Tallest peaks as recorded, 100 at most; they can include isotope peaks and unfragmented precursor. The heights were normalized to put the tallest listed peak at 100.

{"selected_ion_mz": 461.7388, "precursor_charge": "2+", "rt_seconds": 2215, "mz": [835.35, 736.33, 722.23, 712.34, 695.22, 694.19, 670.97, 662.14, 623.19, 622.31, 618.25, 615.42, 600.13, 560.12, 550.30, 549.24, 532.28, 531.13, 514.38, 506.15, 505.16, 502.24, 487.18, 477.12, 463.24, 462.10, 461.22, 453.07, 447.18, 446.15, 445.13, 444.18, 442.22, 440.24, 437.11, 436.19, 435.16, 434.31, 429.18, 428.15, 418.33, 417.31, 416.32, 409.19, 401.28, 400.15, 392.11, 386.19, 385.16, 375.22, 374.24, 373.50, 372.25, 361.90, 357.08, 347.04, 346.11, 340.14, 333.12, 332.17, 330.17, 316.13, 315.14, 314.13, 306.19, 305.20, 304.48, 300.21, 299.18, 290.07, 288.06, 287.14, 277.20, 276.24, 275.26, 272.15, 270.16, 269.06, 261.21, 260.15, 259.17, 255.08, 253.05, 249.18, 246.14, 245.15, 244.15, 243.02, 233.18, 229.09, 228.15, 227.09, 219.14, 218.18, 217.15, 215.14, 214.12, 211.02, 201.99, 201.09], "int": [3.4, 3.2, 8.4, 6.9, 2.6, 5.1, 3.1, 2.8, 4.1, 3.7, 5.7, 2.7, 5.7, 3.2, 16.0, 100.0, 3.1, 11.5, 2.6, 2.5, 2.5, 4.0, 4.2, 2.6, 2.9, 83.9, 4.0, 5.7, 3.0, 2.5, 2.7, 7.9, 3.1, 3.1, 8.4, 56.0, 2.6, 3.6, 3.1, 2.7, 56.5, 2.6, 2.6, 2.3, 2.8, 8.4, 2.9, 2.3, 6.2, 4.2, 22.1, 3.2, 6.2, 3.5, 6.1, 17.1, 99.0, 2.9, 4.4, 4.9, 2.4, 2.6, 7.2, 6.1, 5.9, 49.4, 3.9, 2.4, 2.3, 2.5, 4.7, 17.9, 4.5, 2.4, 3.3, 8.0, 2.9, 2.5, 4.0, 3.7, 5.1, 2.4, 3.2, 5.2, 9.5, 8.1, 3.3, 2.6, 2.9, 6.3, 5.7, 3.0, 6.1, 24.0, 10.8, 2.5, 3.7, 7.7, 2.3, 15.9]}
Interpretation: D[-18.0106]LYLMSAK, probability 0.85
Modifications: dehydration on D1
Theoretical neutral mass: 921.4630 Da
Share of listed intensity explained: 47%
Backbone bonds with an ion: 5 of 7
Protein: Major biofilm matrix component (tasA, P54507)
Neutral mass: 921.463 Da
Order taken from the database: D1-L2, A7-K8
Interpreted peaks: 201.09 y2-17; 211.02 b2; 218.18 y2; 287.14 y3-18; 305.20 y3; 346.11 a3; 374.24 b3; 375.22 b3+i; 436.19 y4; 437.11 y4+i; 487.18 b4; 549.24 y5; 550.30 y5+i; 618.25 b5; 712.34 y6

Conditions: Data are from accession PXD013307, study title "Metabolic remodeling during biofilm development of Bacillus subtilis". Organism of origin: Bacillus subtilis subsp. subtilis NCIB 3610 = ATCC 6051 = DSM 10. The sample: strain: NCIB 3610; material: pellicle biofilm cells; time: 28 h. enzyme=trypsin. Precursors were fragmented using HCD. The fragment scans are low resolution (about ±0.5 m/z).